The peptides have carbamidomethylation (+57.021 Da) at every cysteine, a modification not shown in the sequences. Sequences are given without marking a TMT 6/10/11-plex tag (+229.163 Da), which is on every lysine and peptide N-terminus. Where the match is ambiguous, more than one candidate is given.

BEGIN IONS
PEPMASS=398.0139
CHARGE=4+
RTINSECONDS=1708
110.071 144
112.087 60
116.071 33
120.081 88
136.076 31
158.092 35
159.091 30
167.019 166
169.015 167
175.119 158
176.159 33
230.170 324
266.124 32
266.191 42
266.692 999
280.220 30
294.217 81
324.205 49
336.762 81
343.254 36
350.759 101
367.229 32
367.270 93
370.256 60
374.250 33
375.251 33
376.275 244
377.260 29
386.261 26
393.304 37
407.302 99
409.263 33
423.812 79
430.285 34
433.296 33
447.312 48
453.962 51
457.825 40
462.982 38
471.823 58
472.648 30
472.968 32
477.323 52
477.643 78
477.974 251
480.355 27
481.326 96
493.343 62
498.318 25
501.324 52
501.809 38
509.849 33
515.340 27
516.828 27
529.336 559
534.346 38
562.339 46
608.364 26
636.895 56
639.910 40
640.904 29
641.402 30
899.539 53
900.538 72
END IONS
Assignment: KIIEDKR, confident
Modified residues: only the fixed ones | Elemental formula: C63[13C]12H132N15[15N]3O18 | Calculated monoisotopic mass: 1588.0281 Da | Explained intensity: 46% | Backbone bonds with an ion: 6 of 6 | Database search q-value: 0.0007 | Neutral mass: 1588.026 Da | Residues whose order the peaks leave open: none
Matched peaks: 112.087 -> Imm-R-NH3; 158.092 -> y1-NH3+; 175.119 -> y1+; 230.170 -> whole tag; 266.692 -> y2++; 294.217 -> b1++; 324.205 -> y3++; 350.759 -> b2++; 407.302 -> b3++; 471.823 -> b4++; 501.809 -> y6++; 529.336 -> b5++

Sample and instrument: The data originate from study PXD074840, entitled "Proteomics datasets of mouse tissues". organism=Mus musculus. Protein digestion was performed with trypsin. Instrument = Orbitrap Exploris 240; fragmentation = HCD.